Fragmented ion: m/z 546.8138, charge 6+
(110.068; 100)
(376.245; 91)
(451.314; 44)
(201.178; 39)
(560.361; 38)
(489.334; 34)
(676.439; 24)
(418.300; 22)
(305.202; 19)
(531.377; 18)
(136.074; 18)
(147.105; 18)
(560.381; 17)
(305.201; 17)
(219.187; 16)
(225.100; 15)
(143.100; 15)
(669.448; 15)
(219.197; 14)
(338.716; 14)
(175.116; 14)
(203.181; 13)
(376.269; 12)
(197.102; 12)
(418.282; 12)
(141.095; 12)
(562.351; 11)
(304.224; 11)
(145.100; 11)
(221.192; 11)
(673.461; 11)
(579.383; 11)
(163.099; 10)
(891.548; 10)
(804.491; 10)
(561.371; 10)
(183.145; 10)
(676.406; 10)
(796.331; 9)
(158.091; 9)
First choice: [+304.2054]-AIAIMSHPIPNTGDSHSVQIILPQK[+304.2054]
Conf.: 90%
PTMs: an iTRAQ 8-plex tag on the N-terminus and an iTRAQ 8-plex tag on K25
Precursor mass error: +2.1 ppm
Share of listed intensity explained: 33%
Cleavages seen: 8 of 24
Ion assignments:
338.716 y3^2
376.245 b1
451.314 y1
489.334 b2
560.381 b3
562.351 y2-NH3
579.383 y2
673.461 b4
676.439 y3
804.491 b5

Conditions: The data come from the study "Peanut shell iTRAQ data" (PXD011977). The sample was obtained from Arachis hypogaea. Protease: trypsin. MS/MS acquired on TripleTOF 5600.